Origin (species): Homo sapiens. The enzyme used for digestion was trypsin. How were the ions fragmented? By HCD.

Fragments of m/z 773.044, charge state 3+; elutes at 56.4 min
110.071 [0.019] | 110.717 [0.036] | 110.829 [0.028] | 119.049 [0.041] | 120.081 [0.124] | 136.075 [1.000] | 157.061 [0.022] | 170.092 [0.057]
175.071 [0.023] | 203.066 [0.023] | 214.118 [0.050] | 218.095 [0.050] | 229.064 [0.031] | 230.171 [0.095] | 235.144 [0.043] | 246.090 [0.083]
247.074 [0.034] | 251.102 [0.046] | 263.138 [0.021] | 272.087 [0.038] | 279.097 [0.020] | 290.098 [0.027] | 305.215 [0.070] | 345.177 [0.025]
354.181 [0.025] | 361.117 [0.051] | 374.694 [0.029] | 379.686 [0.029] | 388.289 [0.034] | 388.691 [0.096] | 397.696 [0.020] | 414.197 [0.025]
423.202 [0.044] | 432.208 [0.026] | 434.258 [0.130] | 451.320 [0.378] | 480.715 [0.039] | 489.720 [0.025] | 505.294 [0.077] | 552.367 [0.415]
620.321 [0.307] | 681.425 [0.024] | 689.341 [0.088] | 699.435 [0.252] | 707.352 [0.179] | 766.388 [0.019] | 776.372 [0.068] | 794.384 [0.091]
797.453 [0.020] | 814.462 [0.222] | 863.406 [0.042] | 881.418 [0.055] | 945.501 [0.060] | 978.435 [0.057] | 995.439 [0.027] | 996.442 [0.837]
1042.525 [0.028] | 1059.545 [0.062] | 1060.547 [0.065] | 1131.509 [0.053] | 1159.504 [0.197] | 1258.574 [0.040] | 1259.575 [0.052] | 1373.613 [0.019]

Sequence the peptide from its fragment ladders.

At charge 3+, a precursor m/z of 773.044 gives a neutral mass of 2316.110 Da.

y ions, from the C-terminus, starting at water plus a proton (19.018):
y1 451.320: +432.302 = K(+304.21)
y2 552.367: +101.047 = T
y3 699.435: +147.068 = F
y4 814.462: +115.027 = D
y5 945.501: +131.039 = M
y6 1059.545: +114.044 = N
End of the y ladder to MH+: 1257.57 = unidentified residues

b series (read from the N-terminus; start 1.007, a proton):
b1 434.258: +433.251 = E with the terminal +304.21
b2 505.294: +71.036 = A
b3 620.321: +115.027 = D
b4 707.352: +87.031 = S
b5 794.384: +87.032 = S
b6 881.418: +87.034 = S
b7 996.442: +115.024 = D
b8 1159.504: +163.062 = Y
b9 1258.574: +99.070 = V

Spectrum assigned to (tmtpro)-EADSSSDYVNMDFTK(tmtpro) (calc. 2316.108 Da).

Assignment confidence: 99%
Matched peaks: 120.081 = imm(F); 136.075 = imm(Y); 157.061 = internal SS-H2O; 175.071 = internal SS; 203.066 = internal DS; 214.118 = internal VN; 218.095 = internal NM-CO; 235.144 = internal YV-CO; 246.090 = internal NM; 247.074 = internal MD; 251.102 = internal DY-CO; 263.138 = internal YV; 272.087 = internal DSS-H2O; 279.097 = internal DY; 290.098 = internal DSS; 305.215 = cleaved tag; 361.117 = internal NMD; 434.258 = b1; 451.320 = y1; 505.294 = b2; 552.367 = y2; 620.321 = b3; 681.425 = y3-H2O; 689.341 = b4-H2O; 699.435 = y3; 707.352 = b4; 766.388 = a5; 776.372 = b5-H2O; 794.384 = b5; 814.462 = y4; 863.406 = b6-H2O; 881.418 = b6; 945.501 = y5; 978.435 = b7-H2O; 996.442 = b7; 1042.525 = y6-NH3; 1059.545 = y6; 1060.547 = y6 13C; 1131.509 = a8; 1159.504 = b8; 1258.574 = b9; 1259.575 = b9 13C